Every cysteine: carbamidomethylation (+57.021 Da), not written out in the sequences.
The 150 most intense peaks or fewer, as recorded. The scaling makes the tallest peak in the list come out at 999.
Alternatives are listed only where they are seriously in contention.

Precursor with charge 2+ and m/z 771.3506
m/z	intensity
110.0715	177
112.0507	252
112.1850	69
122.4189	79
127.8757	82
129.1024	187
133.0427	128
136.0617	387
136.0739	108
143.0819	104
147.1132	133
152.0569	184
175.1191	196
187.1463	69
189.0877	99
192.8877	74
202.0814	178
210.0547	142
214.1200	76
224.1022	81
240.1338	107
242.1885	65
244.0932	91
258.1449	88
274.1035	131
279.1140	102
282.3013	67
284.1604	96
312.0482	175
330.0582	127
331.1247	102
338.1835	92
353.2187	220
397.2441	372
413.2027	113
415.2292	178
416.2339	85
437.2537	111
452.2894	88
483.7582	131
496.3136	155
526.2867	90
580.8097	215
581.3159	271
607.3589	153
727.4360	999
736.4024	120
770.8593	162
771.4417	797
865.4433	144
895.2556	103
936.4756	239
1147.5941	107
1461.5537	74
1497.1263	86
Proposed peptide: SNEQM[+15.9949]AEEAVVYR, 99%
Precursor neutral mass: 1540.687 Da
Order not shown by the fragments: S1-N2, Q4-M5, A9-V10
Identified fragments: 936.48 (y(8)), 175.12 (y(1)), 202.08 (b(2)), 607.36 (y(5)), 865.44 (y(7)), 736.40 (y(6)), 437.25 (y(3)), 136.07 (imm(Y)), 331.12 (b(3)), 338.18 (y(2))

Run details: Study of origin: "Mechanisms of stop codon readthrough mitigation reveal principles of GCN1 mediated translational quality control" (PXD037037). The study covers Caenorhabditis elegans and Homo sapiens. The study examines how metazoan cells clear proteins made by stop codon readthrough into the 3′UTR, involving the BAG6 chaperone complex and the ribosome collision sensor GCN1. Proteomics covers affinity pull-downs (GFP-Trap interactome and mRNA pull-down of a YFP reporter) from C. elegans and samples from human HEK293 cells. The proteins had been digested by trypsin. The fragmentation method was HCD, and the measurements were made on Q Exactive HF.